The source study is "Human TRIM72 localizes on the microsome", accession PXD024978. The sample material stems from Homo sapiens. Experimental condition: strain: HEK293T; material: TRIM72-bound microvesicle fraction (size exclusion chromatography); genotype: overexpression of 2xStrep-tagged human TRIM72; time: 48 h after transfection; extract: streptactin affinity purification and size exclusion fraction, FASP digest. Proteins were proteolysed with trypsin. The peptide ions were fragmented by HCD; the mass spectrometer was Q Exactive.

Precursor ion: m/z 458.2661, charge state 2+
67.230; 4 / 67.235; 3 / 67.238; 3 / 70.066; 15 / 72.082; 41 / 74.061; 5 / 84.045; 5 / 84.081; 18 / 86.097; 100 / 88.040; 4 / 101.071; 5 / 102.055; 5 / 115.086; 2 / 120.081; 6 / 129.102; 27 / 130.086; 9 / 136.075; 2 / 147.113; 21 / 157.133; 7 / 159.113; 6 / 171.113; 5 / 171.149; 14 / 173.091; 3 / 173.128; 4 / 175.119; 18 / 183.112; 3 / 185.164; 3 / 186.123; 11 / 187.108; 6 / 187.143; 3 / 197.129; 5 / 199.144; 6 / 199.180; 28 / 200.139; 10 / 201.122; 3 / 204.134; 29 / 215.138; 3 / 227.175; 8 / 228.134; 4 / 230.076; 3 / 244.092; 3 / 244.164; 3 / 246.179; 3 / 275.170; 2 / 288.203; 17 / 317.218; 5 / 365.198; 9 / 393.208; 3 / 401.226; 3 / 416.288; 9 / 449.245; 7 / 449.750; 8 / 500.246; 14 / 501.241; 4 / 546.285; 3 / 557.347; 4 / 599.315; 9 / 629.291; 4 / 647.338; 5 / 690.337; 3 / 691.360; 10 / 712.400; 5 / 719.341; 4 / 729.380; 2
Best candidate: QKIDNIGK (65%); RVEDVLGK (10%); another sequence or form (25%)
The evidence is split between these peptides.
Precursor neutral mass: 914.518 Da
Fragment assignments under the best match:
67.230; 4 <unassigned> / 67.235; 3 <unassigned> / 67.238; 3 <unassigned> / 70.066; 15 <unassigned> / 72.082; 41 <unassigned> / 74.061; 5 <unassigned> / 84.045; 5 <imm(Q-NH3)> / 84.081; 18 <imm(K-NH3)> / 86.097; 100 <imm(L/I)> / 88.040; 4 <imm(D)> / 101.071; 5 <a1> / 102.055; 5 <unassigned> / 115.086; 2 <unassigned> / 120.081; 6 <unassigned> / 129.102; 27 <y1-H2O> / 130.086; 9 <y1-NH3> / 136.075; 2 <unassigned> / 147.113; 21 <y1> / 157.133; 7 <unassigned> / 159.113; 6 <unassigned> / 171.113; 5 <unassigned> / 171.149; 14 <unassigned> / 173.091; 3 <unassigned> / 173.128; 4 <unassigned> / 175.119; 18 <unassigned> / 183.112; 3 <unassigned> / 185.164; 3 <unassigned> / 186.123; 11 <y2-H2O> / 187.108; 6 <y2-NH3> / 187.143; 3 <unassigned> / 197.129; 5 <unassigned> / 199.144; 6 <unassigned> / 199.180; 28 <unassigned> / 200.139; 10 <unassigned> / 201.122; 3 <unassigned> / 204.134; 29 <y2> / 215.138; 3 <unassigned> / 227.175; 8 <unassigned> / 228.134; 4 <unassigned> / 230.076; 3 <unassigned> / 244.092; 3 <unassigned> / 244.164; 3 <unassigned> / 246.179; 3 <unassigned> / 275.170; 2 <unassigned> / 288.203; 17 <unassigned> / 317.218; 5 <y3> / 365.198; 9 <unassigned> / 393.208; 3 <unassigned> / 401.226; 3 <unassigned> / 416.288; 9 <unassigned> / 449.245; 7 <unassigned> / 449.750; 8 <precursor-NH3++> / 500.246; 14 <unassigned> / 501.241; 4 <unassigned> / 546.285; 3 <y5> / 557.347; 4 <unassigned> / 599.315; 9 <b5> / 629.291; 4 <unassigned> / 647.338; 5 <unassigned> / 690.337; 3 <unassigned> / 691.360; 10 <unassigned> / 712.400; 5 <b6> / 719.341; 4 <unassigned> / 729.380; 2 <unassigned>